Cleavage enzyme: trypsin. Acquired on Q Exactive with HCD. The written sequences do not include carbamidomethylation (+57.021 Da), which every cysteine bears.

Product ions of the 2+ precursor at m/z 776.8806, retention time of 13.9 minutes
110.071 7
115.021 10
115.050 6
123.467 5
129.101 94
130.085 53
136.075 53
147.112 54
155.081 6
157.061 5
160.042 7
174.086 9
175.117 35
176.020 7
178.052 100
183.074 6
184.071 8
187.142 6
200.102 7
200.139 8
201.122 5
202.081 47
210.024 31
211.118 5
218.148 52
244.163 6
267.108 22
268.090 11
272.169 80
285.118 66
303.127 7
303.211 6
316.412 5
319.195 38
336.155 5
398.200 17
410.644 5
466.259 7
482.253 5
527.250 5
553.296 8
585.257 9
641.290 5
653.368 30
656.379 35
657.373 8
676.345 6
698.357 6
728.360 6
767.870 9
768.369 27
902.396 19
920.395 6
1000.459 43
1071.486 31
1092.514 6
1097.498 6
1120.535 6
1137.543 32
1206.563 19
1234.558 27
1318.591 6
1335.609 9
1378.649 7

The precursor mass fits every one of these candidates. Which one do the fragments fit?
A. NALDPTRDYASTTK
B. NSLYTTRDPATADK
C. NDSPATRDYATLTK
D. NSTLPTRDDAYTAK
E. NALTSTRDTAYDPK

D - NSTLPTRDDAYTAK.

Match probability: 0.99
Ions assigned: y1-H2O 129.101, y1-NH3 130.085, imm(Y) 136.075, y1 147.112, a2 174.086, b2-H2O 184.071, y2-H2O 200.139, y2-NH3 201.122, b2 202.081, y2 218.148, b3-H2O 285.118, b3 303.127, y3 319.195, internal AYT 336.155, b4-H2O 398.200, y4 482.253, b10-H2O++ 527.250, y5 553.296, internal PTRDD 585.257, y12++ 676.345, parent-H2O++ 767.870, parent-NH3++ 768.369, b9 1000.459, b10 1071.486, y10 1137.543, a11 1206.563, b11 1234.558, b12-NH3 1318.591, b12 1335.609